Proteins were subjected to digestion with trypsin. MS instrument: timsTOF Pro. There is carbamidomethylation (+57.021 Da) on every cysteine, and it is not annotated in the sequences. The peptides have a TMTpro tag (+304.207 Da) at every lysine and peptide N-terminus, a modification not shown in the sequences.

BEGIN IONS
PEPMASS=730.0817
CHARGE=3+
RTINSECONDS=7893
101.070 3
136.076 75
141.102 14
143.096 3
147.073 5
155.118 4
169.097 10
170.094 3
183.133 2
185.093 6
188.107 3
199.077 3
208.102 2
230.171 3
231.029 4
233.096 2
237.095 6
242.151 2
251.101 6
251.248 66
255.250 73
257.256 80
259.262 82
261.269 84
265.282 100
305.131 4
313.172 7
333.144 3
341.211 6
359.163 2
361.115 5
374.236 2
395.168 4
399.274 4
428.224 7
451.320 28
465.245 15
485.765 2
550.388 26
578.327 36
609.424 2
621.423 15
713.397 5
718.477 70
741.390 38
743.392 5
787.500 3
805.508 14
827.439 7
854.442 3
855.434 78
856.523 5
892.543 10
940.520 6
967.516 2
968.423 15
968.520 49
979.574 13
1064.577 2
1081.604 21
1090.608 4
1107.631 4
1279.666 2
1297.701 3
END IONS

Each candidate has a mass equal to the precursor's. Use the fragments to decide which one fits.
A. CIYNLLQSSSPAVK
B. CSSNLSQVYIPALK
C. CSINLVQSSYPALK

Pick A, CIYNLLQSSSPAVK.

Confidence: confident, 99%
Marked peaks: [(451.320, "y1"), (550.388, "y2"), (621.423, "y3"), (718.477, "y4"), (805.508, "y5"), (892.543, "y6"), (979.574, "y7"), (1107.631, "y8"), (465.245, "b1"), (578.327, "b2"), (741.390, "b3"), (855.434, "b4"), (968.520, "b5"), (1081.604, "b6"), (787.500, "y5-H2O"), (1090.608, "y8-NH3"), (1064.577, "b6-NH3"), (1279.666, "b8-NH3"), (713.397, "a3"), (827.439, "a4"), (940.520, "a5"), (141.102, "int(PA-CO)"), (169.097, "int(PA)"), (185.093, "int(SP)"), (242.151, "int(LQ)"), (101.070, "Q immonium"), (136.076, "Y immonium")]